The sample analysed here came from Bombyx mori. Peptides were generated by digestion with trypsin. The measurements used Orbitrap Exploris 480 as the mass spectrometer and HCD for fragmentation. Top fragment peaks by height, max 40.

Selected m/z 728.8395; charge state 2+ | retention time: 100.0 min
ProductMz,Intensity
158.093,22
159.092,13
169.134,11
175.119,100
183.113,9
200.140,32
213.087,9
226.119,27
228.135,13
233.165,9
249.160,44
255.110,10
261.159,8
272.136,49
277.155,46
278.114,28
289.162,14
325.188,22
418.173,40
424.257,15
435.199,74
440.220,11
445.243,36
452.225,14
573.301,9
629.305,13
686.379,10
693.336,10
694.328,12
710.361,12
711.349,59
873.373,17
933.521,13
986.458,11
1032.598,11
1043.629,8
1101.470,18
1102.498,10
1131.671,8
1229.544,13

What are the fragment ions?
175.12,y1
629.31,y5
873.37,y7
986.46,y8
1229.54,y10
228.14,b2
158.09,y1-NH3
200.14,a2

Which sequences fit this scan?
NLQDIEDYFSGR
Conf.: high, 99%

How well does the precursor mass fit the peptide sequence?
The calculated m/z equals 728.8388; accordingly, the error equals +1.0 ppm.

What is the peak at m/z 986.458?
m/z: 986.458 | Ion: y8 | Description: the last 8 residues (IEDYFSGR), charge 1+

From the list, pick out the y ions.
y1, y5, y7, y8 and y10.